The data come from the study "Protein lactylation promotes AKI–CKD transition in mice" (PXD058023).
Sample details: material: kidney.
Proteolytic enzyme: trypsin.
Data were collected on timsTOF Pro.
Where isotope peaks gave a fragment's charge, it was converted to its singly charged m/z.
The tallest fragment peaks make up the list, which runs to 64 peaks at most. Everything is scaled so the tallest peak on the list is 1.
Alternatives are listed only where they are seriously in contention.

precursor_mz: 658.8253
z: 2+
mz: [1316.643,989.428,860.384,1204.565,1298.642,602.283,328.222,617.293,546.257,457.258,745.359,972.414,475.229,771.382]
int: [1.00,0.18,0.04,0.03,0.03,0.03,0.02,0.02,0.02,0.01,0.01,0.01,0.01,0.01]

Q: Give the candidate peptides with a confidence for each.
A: IK[hydroxyisobutyryl]EDGAAAQDGR
ID confidence: highly likely, 90%

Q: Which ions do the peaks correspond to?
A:
b2: 328.222
b3: 457.258
y4: 475.229
y5: 546.257
y11(2+): 602.283
y6: 617.293
y8: 745.359
b7: 771.382
y9: 860.384
y10-NH3: 972.414
y10: 989.428
precursor: 1316.643

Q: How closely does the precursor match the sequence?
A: The error is -0.6 ppm relative to the theoretical m/z of 658.8257.

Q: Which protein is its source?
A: Synaptojanin-2-binding protein (Synj2bp, Q9D6K5), residues 47 to 58; number of other genes with the same peptide: 3.